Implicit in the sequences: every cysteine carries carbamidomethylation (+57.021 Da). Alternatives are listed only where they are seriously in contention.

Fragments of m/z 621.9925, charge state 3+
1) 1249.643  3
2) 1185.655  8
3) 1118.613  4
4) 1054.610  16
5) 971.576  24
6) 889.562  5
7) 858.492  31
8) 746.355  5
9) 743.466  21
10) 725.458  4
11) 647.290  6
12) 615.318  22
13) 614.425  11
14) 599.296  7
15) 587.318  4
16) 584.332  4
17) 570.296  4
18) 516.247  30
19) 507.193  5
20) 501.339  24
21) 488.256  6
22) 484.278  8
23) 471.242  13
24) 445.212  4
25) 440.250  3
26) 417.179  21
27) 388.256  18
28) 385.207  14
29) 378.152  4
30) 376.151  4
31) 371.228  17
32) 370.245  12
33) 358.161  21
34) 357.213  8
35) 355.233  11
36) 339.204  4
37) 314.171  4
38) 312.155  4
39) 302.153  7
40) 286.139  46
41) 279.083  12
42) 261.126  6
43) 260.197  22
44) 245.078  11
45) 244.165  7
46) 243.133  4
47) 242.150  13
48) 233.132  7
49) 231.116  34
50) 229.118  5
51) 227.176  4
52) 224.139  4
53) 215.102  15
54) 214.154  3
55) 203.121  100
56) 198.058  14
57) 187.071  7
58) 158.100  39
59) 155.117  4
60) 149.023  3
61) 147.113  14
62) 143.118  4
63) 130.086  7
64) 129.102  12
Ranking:
#1 MVVDAVMM(ox)LDELLQLK (98%)
Chemical formula: C81H142N18O25S3 | Precursor mass error: +0.1 ppm | Bonds covered: 13 of 15 | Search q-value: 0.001 | Protein: T-complex protein 1 subunit eta (Cct7, P80313) | Organism: Mus musculus | Observed mass: 1862.956 Da | Residues the ladder does not order: M1-V2, V3-D4
Identified fragments: 147.113 -> y1, 260.197 -> y2, 388.256 -> y3, 501.339 -> y4, 614.425 -> y5, 743.466 -> y6, 858.492 -> y7, 971.576 -> y8, 1118.613 -> y9, 1249.643 -> y10, 231.116 -> b2, 445.212 -> b4, 516.247 -> b5, 615.318 -> b6, 746.355 -> b7, 129.102 -> y1-H2O, 130.086 -> y1-NH3, 370.245 -> y3-H2O, 371.228 -> y3-NH3, 725.458 -> y6-H2O, 1054.610 -> y9-CH4SO, 1185.655 -> y10-CH4SO, 203.121 -> a2, 488.256 -> a5, 587.318 -> a6, 187.071 -> internal DA, 214.154 -> internal LQ-CO, 215.102 -> internal VD, 227.176 -> internal LL, 229.118 -> internal LD, 233.132 -> internal M(ox)L-CO, 242.150 -> internal LQ, 243.133 -> internal EL, 245.078 -> internal DE, 261.126 -> internal M(ox)L, 279.083 -> internal MM(ox), 286.139 -> internal VDA, 302.153 -> internal AVM, 314.171 -> internal VVD, 355.233 -> internal LLQ, 358.161 -> internal LDE, 376.151 -> internal M(ox)LD, 378.152 -> internal VMM(ox), 385.207 -> internal VVDA, 417.179 -> internal DAVM, 471.242 -> internal LDEL, 484.278 -> internal ELLQ, 507.193 -> internal MM(ox)LD

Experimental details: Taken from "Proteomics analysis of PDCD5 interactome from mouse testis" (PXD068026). Sample origin: Mus musculus. Recorded for this sample: material: testis; genotype: wild type; extract: PDCD5 immunoprecipitate. The sample was digested using trypsin. Which instrument? Q Exactive Plus. Fragments with a clear isotope pattern were recalculated as singly charged ions.